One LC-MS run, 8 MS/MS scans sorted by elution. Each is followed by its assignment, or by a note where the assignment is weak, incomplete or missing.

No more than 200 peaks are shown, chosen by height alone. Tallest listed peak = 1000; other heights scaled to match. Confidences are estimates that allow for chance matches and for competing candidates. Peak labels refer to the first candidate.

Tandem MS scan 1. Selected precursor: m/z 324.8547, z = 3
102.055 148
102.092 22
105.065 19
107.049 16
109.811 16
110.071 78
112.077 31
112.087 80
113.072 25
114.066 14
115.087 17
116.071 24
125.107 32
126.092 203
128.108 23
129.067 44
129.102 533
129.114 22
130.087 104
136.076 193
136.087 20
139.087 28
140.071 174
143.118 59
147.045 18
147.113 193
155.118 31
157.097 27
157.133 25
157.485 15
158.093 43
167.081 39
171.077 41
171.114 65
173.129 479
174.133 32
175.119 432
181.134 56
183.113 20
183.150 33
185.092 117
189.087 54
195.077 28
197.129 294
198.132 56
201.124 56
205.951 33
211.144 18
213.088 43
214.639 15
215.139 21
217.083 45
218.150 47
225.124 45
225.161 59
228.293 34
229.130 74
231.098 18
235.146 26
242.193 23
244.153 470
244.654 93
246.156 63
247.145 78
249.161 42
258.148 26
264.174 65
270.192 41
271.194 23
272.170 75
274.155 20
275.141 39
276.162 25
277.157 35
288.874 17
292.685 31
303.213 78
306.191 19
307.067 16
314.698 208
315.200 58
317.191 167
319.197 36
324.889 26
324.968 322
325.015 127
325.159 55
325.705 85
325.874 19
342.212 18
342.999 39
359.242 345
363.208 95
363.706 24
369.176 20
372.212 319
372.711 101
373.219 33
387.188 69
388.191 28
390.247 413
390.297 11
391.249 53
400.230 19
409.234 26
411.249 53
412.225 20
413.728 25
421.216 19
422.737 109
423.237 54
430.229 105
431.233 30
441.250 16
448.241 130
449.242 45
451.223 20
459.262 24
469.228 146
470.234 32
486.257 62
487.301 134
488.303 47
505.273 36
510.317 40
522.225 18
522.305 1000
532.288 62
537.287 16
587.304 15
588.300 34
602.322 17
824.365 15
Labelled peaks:
147.113	y1+ +K
487.301	y4+ +SRP
244.153	y4++
602.322	y5+ +D
422.737	y7++ +EL
258.148	b2+ +KE
486.257	b4+ +LD
413.728	b7++ +SRP
129.102	y1-H2O+
130.087	y1-NH3+
235.146	y4-H2O++
469.228	b4-NH3+
102.055	Imm-E
112.087	Imm-R-NH3
129.114	Imm-R
244.654	y4++ isotope
423.237	y7++ isotope
470.234	b4-NH3+ isotope
488.303	y4+ isotope
Potential peptides:
* KELDSRPK 25%
* LPEKDSKR 20%
* other 55%
The fragments do not clearly separate these candidates.

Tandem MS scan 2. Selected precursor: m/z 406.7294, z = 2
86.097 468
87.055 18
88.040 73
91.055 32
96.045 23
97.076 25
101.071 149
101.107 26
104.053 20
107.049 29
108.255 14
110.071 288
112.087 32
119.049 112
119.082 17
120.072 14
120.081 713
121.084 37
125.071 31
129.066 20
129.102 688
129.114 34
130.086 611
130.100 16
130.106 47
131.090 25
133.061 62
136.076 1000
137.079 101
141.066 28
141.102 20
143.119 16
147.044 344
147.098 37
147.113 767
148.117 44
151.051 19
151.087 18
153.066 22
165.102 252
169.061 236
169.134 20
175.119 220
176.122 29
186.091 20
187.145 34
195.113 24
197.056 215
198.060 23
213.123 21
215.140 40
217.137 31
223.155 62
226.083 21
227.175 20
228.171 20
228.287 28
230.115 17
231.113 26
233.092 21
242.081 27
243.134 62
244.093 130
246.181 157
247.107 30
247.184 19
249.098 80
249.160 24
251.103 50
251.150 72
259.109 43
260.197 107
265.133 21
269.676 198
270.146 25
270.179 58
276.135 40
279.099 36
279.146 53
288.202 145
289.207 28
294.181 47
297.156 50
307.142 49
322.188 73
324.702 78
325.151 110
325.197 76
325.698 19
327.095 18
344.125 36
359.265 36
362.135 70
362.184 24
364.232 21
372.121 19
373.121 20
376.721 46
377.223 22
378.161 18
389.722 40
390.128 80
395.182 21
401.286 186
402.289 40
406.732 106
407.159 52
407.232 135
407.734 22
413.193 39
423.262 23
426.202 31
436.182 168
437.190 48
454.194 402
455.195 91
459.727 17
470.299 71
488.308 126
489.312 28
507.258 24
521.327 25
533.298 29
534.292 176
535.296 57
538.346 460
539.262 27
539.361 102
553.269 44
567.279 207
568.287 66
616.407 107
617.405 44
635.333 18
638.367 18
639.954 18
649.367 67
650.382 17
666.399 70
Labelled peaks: none
Potential peptides: unidentified

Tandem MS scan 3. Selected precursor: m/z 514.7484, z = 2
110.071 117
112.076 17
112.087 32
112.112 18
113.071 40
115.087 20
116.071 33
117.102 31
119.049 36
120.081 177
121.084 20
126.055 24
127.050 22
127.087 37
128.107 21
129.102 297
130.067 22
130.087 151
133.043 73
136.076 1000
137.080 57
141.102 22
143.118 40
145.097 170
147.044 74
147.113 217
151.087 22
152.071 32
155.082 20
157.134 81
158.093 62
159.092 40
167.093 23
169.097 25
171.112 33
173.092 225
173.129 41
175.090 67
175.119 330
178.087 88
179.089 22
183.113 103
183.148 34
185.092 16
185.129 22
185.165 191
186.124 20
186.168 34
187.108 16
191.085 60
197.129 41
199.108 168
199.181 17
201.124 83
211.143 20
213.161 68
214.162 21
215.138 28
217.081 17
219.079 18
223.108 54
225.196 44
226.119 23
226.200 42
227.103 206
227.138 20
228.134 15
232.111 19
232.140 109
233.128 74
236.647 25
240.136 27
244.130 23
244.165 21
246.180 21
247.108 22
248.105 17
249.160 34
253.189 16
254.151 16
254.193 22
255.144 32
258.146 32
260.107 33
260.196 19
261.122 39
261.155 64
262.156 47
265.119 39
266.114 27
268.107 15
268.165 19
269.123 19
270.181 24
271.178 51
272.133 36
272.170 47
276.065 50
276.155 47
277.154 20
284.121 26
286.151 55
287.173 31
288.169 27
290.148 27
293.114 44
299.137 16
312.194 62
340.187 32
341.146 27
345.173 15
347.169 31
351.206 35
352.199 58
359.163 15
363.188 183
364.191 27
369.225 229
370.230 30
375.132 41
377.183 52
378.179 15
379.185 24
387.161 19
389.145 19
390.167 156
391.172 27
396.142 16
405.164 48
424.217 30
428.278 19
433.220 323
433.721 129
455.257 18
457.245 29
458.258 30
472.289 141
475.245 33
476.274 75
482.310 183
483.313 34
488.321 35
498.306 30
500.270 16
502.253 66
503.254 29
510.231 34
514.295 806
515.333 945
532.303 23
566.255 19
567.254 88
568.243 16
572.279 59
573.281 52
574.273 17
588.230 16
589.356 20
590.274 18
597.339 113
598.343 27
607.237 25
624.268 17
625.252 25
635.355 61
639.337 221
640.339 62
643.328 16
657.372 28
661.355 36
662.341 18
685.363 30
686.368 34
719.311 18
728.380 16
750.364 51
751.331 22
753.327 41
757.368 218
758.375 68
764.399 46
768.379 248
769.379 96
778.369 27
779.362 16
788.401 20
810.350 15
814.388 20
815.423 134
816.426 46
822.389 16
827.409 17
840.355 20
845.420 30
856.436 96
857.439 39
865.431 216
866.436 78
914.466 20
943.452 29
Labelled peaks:
147.113	y1+ +K
276.155	y2+ +E
363.188	y3+ +S
476.274	y4+ +I
639.337	y5+ +Y
768.379	y6+ +E
865.431	y7+ +P
433.220	y7++
261.122	b2+ +YP
390.167	b3+ +E
129.102	y1-H2O+
130.087	y1-NH3+
258.146	y2-H2O+
458.258	y4-H2O+
750.364	y6-H2O+
424.217	y7-H2O++
233.128	a2+
503.254	int(PEYI)
136.076	Imm-Y
137.080	Imm-Y isotope
364.191	y3+ isotope
391.172	b3+ isotope
433.721	y7++ isotope
640.339	y5+ isotope
769.379	y6+ isotope
866.436	y7+ isotope
Potential peptides:
* YPEYISEK 98%
Modified residues: none; Matched intensity: 29%; Residues whose order the peaks leave open: none

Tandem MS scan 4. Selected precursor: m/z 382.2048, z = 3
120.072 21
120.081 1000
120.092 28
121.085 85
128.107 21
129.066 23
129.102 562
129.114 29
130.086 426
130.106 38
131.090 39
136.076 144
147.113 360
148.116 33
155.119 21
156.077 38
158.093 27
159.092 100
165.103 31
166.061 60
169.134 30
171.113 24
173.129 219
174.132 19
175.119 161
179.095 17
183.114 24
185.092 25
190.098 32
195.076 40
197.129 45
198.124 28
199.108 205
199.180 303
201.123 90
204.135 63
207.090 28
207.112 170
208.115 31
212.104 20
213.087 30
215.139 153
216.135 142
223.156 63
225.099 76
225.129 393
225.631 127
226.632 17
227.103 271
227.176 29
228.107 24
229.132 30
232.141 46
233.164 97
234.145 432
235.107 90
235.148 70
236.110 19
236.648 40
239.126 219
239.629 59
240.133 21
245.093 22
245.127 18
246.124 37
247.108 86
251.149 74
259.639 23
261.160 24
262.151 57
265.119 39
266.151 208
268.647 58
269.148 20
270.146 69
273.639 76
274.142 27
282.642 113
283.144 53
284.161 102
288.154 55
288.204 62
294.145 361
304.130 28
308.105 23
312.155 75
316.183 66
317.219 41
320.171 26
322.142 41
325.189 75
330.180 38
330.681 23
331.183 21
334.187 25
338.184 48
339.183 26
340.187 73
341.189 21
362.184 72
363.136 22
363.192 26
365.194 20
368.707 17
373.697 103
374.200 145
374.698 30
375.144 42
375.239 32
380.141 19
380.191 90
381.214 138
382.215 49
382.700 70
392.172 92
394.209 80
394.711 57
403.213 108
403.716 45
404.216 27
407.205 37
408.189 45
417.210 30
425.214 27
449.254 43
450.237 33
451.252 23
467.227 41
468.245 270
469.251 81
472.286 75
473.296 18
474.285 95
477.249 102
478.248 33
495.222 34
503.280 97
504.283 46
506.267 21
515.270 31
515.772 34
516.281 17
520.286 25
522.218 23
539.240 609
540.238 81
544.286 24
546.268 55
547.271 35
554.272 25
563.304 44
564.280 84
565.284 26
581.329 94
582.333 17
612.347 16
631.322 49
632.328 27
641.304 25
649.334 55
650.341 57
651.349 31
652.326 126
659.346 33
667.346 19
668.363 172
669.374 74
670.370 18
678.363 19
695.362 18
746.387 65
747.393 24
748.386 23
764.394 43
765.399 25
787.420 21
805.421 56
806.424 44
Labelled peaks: none
Potential peptides: not identified

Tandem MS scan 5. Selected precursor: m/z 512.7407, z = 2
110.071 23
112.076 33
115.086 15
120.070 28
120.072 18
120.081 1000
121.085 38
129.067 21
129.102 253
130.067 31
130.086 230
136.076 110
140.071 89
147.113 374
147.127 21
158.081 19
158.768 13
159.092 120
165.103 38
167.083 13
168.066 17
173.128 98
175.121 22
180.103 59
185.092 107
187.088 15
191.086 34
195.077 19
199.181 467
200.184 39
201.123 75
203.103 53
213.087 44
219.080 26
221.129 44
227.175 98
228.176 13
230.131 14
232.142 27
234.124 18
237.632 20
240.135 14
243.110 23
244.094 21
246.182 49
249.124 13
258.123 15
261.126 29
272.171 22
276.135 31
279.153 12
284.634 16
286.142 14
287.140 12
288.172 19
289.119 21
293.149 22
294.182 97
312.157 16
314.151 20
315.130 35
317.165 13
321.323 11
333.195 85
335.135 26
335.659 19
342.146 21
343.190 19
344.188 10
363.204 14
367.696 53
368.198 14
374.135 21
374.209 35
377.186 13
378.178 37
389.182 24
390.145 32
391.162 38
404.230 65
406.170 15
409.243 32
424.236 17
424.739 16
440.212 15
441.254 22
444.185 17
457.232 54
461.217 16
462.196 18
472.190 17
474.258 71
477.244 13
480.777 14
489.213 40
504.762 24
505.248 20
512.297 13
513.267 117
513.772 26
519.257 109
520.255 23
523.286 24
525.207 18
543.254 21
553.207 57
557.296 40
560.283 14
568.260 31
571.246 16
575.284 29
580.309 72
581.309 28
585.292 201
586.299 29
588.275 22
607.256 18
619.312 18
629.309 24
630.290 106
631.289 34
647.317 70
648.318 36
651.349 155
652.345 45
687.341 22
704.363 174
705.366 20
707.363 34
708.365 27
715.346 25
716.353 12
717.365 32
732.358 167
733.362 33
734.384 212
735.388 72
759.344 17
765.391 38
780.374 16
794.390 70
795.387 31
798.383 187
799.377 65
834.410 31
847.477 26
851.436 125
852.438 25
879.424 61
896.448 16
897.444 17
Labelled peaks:
147.113	y1+ +K
333.195	y2+ +W
404.230	y3+ +A
519.257	y4+ +D
647.317	y5+ +Q
794.390	y6+ +F
129.102	y1-H2O+
130.086	y1-NH3+
629.309	y5-H2O+
630.290	y5-NH3+
389.182	y6-NH3++
213.087	b2-H2O+
203.103	a2+
315.130	int(QDA)
391.162	int(FQD)
462.196	int(FQDA)
120.081	Imm-F
159.092	Imm-W
121.085	Imm-F isotope
631.289	y5-NH3+ isotope
648.318	y5+ isotope
795.387	y6+ isotope
Potential peptides:
* ETFQDAWK 95%
Modified residues: none; Matched intensity: 35%; Residues whose order the peaks leave open: E1-T2
Likely interfering peptide: LIM[+15.9949]AGNYVK [z=2] - b2+ 227.175, y2+ 246.182, b3+ 374.209, y3+ 409.243, y4+ 523.286, y5+ 580.309, y6+ 651.349, y7+ 798.383

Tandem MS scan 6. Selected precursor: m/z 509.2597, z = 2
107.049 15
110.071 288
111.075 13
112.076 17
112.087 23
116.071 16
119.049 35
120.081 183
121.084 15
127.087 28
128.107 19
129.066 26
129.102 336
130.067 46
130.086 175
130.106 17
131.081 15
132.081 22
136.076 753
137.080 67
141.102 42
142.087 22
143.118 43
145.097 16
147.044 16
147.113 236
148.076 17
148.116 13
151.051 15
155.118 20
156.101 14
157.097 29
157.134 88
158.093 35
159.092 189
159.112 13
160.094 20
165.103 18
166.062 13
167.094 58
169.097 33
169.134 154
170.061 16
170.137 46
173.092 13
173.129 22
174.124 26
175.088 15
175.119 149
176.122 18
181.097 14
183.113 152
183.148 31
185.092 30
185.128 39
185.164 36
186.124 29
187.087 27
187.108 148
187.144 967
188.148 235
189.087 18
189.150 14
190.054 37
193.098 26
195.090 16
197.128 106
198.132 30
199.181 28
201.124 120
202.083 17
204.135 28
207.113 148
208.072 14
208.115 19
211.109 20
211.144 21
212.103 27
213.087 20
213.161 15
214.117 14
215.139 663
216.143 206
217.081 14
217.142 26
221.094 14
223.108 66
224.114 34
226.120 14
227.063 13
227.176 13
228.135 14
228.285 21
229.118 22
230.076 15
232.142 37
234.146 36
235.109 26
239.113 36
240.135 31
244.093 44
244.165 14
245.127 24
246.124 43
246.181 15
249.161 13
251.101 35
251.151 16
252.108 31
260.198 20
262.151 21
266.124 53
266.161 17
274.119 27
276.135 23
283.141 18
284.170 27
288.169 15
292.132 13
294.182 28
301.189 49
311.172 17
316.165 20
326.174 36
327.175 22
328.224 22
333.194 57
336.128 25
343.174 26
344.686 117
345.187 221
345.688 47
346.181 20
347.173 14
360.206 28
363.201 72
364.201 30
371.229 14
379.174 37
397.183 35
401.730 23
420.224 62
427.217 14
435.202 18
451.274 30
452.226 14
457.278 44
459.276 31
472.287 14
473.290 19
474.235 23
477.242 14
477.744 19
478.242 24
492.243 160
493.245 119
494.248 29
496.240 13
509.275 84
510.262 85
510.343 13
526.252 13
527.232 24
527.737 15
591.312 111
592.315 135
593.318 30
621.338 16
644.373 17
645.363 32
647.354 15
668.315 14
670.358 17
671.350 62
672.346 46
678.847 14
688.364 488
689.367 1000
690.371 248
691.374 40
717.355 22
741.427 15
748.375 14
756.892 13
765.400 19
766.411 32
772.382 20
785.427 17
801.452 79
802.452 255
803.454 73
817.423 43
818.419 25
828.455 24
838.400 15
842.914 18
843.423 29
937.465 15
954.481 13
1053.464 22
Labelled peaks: none
Potential peptides: unassigned
A peptide near this m/z would explain some peaks: TLLPVETSR [z=2] - y1+ 175.119, b2+ 215.139, y2+ 262.151, b3+ 328.224, y3+ 363.201, y4+ 492.243, y5+ 591.312, y6+ 688.364, y7+ 801.452

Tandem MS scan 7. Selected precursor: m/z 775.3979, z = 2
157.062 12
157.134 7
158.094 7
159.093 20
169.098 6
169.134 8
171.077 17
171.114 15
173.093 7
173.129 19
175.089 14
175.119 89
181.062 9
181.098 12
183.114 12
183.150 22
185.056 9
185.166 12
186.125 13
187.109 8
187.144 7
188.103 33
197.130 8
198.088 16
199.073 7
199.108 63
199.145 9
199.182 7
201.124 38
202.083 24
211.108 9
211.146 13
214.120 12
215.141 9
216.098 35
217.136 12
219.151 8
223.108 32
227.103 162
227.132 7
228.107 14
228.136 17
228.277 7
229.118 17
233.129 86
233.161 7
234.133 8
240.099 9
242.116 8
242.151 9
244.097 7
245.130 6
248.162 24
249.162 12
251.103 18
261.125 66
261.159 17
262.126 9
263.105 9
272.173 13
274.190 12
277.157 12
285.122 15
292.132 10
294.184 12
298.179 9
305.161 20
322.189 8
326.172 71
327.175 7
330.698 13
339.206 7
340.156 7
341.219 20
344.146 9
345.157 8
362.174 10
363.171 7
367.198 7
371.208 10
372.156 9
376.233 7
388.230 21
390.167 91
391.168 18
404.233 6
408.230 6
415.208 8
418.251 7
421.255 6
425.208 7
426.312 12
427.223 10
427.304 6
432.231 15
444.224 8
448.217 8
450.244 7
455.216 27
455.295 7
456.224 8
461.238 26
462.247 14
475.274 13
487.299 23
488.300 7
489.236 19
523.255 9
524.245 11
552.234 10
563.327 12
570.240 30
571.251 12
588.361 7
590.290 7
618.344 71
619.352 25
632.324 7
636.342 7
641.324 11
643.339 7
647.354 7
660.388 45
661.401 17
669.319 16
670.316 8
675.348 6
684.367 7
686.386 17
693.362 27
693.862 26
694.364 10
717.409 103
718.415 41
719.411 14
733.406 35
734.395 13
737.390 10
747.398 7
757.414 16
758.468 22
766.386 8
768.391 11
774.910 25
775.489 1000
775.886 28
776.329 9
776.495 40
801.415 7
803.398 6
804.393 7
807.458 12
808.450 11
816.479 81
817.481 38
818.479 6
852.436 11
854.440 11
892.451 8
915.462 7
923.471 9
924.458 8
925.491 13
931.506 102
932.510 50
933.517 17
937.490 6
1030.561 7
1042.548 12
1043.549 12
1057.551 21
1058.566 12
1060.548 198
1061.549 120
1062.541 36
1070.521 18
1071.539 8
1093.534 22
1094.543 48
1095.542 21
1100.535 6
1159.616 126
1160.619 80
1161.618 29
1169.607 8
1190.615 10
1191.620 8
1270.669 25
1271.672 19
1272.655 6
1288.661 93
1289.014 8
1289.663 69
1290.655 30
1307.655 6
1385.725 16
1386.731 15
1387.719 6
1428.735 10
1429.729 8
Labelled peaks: none
Potential peptides: no peptide assigned

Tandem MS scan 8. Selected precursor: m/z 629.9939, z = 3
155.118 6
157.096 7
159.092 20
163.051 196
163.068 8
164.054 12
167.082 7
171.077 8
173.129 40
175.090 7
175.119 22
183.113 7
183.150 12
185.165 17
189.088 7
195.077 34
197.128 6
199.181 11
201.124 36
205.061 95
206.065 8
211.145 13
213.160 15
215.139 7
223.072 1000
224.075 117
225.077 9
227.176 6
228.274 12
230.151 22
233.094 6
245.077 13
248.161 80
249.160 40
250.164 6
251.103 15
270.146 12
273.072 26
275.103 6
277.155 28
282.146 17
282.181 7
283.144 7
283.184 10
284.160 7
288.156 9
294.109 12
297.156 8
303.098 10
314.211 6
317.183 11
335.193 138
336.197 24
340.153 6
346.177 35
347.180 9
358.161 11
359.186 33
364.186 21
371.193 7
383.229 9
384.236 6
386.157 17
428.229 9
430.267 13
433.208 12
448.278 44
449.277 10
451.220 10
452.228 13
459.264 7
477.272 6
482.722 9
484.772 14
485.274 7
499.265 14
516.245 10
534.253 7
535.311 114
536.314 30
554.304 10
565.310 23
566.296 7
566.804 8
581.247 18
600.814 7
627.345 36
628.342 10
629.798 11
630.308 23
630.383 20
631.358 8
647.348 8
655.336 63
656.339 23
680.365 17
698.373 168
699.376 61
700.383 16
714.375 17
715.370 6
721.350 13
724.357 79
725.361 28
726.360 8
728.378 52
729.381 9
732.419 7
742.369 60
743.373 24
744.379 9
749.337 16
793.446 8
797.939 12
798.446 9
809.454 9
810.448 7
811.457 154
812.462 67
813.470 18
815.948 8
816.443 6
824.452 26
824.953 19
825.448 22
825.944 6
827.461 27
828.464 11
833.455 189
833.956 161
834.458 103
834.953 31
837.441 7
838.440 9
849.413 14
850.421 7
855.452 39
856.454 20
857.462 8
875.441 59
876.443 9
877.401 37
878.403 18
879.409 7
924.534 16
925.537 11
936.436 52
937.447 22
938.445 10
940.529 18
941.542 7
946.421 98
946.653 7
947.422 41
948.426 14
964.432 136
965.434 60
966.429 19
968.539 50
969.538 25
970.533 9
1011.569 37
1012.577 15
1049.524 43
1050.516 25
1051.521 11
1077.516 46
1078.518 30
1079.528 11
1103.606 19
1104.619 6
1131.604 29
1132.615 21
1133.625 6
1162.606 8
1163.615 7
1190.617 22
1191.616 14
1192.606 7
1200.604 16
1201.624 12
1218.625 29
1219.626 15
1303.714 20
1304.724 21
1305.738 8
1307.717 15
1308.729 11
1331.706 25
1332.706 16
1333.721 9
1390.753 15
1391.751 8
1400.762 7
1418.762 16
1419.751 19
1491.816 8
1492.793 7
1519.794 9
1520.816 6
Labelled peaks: none
Potential peptides: no peptide assigned

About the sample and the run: The sample was obtained from Bombyx mori. Sample conditions: material: whole animal; time: egg, freshly laid (white); stage: egg. Cleaved with trypsin. The instrument in this experiment was Orbitrap Exploris 480; ions were fragmented by HCD.